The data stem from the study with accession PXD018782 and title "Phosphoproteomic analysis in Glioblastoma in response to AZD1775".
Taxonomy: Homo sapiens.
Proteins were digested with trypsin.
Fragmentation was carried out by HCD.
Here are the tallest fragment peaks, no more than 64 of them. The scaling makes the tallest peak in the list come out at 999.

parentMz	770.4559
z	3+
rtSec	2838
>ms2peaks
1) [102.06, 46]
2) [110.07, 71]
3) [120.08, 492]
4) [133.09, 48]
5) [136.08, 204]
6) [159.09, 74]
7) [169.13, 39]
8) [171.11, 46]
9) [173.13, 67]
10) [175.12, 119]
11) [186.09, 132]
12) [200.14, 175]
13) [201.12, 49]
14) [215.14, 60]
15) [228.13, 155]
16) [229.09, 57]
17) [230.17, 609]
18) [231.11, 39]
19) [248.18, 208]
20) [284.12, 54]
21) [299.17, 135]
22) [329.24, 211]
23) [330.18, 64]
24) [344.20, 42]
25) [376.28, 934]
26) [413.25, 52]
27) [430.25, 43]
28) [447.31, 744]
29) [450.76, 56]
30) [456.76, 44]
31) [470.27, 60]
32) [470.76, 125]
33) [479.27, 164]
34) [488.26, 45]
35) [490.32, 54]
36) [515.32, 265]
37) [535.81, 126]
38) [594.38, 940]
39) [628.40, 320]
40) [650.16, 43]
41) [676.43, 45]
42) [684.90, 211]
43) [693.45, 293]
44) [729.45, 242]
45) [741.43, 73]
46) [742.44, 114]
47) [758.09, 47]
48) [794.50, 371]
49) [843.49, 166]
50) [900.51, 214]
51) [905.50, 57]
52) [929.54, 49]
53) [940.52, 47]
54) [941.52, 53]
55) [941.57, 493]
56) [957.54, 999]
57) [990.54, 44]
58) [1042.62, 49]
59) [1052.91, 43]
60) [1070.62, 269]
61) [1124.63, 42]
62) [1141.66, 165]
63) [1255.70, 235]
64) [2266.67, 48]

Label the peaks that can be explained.
120.08 is imm F, 159.09 is imm W, 171.11 is GL internal, 173.13 is TV-CO internal, 186.09 is AN internal, 200.14 is NI-CO internal, 201.12 is TV internal, 215.14 is IT internal, 228.13 is NI internal, 229.09 is NGG internal, 230.17 is cleaved tag, 299.17 is LAN internal, 329.24 is b1, 376.28 is y1, 447.31 is y2, 515.32 is b2, 594.38 is y3, 628.40 is b3, 676.43 is y4-NH3, 693.45 is y4, 729.45 is b4, 794.50 is y5, 843.49 is b5, 900.51 is b6, 929.54 is a7, 940.52 is b7-NH3, 941.52 is b7-NH3 iso1, 941.57 is y6, 957.54 is b7, 1042.62 is a8, 1070.62 is b8, 1124.63 is b9-NH3, 1141.66 is b9, 1255.70 is b10

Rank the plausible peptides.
{"[+229.1629]-VWITNGGLANIFTVFAK[+229.1629]": "high"}

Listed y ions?
y1, y2, y3, y4, y5 and y6.

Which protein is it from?
Complex I assembly factor ACAD9, mitochondrial (ACAD9, Q9H845), residues 212 to 228.

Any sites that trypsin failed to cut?
No site was missed.

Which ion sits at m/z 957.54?
m/z: 957.54 | Ion: b7 | Description: the first 7 residues (VWITNGG), charge 1+